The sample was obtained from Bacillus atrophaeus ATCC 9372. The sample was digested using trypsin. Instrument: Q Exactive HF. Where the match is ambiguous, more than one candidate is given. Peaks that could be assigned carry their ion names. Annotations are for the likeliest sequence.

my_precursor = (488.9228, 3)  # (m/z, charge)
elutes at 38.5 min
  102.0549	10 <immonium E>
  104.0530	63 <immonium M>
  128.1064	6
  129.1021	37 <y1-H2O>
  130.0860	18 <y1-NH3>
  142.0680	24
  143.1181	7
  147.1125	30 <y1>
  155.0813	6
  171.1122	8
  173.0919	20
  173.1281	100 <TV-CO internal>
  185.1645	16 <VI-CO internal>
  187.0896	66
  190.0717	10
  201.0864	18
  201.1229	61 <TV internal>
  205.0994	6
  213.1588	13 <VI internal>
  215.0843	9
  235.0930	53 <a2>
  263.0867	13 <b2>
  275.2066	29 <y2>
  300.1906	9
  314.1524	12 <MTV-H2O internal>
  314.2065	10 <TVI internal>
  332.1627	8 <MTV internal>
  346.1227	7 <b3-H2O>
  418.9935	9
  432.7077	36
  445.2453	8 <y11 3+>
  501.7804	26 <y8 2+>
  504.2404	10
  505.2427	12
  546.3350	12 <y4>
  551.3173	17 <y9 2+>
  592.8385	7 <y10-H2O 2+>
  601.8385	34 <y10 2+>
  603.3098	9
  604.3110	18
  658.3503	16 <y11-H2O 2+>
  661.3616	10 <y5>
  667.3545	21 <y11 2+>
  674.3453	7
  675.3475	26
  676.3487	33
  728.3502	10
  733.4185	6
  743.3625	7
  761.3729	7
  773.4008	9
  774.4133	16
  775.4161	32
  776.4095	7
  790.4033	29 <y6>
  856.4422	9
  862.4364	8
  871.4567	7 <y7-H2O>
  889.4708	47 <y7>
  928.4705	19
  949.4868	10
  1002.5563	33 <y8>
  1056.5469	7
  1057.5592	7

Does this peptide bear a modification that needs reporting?
No modification to report.

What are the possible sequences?
MMTVIVEDRDKK (0.99)